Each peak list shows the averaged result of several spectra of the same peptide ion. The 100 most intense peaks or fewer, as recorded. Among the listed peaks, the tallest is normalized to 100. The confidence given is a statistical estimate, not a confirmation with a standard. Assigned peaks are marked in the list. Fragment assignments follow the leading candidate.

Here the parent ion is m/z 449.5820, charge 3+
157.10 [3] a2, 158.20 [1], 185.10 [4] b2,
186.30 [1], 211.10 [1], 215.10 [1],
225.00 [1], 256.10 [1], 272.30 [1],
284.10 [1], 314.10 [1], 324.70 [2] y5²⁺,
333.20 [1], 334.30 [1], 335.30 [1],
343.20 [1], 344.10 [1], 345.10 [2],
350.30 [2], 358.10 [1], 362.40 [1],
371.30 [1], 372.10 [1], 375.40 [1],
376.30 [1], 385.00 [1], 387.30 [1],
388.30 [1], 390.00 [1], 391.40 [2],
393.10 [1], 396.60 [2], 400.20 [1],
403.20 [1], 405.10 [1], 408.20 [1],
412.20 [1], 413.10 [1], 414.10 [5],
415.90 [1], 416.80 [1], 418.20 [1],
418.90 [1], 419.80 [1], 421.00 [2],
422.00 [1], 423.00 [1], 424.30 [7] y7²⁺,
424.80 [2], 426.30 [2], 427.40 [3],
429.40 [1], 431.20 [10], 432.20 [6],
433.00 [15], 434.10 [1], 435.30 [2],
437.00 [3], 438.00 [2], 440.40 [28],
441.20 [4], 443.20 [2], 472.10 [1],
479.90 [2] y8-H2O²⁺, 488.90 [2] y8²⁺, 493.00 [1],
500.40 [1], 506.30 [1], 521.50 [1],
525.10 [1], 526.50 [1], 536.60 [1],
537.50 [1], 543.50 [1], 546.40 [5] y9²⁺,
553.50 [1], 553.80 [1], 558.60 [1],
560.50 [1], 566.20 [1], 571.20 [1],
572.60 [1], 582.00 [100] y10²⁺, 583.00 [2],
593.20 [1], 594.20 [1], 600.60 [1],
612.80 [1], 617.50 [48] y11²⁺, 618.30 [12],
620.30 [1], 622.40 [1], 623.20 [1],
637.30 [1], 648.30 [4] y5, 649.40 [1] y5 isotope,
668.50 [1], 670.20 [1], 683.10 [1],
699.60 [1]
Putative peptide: IAADEAKPIYQK [99%]
Mods: none; Chemical formula: C61H99N15O19; Monoisotopic mass: 1345.7242 Da; Bonds covered: 6 of 11

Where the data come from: Sample organism: Schizosaccharomyces pombe. Precursors were fragmented using CID. The fragment scans are low resolution (about ±0.5 m/z).